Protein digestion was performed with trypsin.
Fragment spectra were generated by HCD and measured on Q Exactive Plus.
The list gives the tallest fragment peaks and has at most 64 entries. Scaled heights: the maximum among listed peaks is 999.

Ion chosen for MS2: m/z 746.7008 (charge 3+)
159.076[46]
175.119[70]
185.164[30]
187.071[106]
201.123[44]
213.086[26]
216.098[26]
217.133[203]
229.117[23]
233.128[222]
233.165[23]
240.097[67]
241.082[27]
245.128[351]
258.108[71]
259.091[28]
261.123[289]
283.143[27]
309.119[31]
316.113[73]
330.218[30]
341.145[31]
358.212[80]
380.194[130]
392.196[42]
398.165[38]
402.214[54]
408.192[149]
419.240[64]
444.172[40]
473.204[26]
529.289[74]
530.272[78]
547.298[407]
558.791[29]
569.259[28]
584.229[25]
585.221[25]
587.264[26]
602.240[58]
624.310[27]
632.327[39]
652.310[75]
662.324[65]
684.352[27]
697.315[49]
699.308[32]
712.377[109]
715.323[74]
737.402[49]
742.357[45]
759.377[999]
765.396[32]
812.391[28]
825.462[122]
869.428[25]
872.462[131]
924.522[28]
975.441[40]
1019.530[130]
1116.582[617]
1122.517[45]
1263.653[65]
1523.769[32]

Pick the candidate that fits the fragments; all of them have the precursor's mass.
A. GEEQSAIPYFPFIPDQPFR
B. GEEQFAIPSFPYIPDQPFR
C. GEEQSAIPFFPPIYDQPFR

(A)

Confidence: 0.99
Peaks accounted for: y1 (175.12), y3 (419.24), y4 (547.30), y5 (662.32), y6 (759.38), y6(2+) (380.19), y7 (872.46), y8 (1019.53), y9 (1116.58), y9(2+) (558.79), y10 (1263.65), y10(2+) (632.33), y12 (1523.77), b2 (187.07), b3 (316.11), b4 (444.17), b6 (602.24), b7 (715.32), b9 (975.44), b10 (1122.52), y3-NH3 (402.21), y4-H2O (529.29), y4-NH3 (530.27), y6-NH3 (742.36), b6-H2O (584.23), b6-NH3 (585.22), b7-H2O (697.32), a2 (159.08), int PD (213.09), int QS (216.10), int FP-CO (217.13), int PY-CO (233.13), int EQ-H2O (240.10), int EE-H2O (241.08), int FP (245.13), int EQ (258.11), int EE (259.09), int PY (261.12), int PDQ (341.15), int PFI (358.21), int FPF (392.20), int PYF (408.19), int PYFPF (652.31), int PYFPFI (765.40)